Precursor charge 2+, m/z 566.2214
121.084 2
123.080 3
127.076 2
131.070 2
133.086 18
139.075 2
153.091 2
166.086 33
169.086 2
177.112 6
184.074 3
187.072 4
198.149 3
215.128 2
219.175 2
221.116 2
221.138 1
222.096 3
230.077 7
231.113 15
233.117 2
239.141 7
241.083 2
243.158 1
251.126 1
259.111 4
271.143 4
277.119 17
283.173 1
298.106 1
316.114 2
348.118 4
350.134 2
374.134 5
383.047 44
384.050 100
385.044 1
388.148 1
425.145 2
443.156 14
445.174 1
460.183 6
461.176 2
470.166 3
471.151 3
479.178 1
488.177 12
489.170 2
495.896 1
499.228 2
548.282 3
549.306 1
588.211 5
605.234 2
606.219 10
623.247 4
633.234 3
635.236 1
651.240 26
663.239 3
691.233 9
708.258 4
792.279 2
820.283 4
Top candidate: [-17.0265]-QFDNYGEEF (0.99)
Precursor error: +7.9 ppm; Bond coverage: 6 of 8; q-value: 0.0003; Protein: ATP-dependent RNA helicase DDX1 (DDX1, Q92499); Residues: 178-186; Species: Homo sapiens; Precursor neutral mass: 1130.428 Da
Fragment assignments:
y1 166.086
a2 231.113
b2 259.111
y2-H2O 277.119
int(GEE) 316.114
int(YGE) 350.134
b3 374.134
a4 460.183
b4-H2O 470.166
b4-NH3 471.151
int(YGEE) 479.178
b4 488.177
a5 623.247
b5-H2O 633.234
b5 651.240
b6-NH3 691.233
b6 708.258
b7-NH3 820.283

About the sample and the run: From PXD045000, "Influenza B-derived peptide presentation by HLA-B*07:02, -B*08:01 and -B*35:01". In terms of species, the sample is from Homo sapiens. Recorded for this sample: strain: C1R.B*35:01; material: B-lymphoblastoid cells; genotype: transfected with HLA-B*35:01; treatment: uninfected; extract: HLA class I peptides immunopurified with W6/32 antibody; fraction: pool 8. Note that the peptides were measured with no protease digestion. Measurements were performed with Q Exactive as the instrument.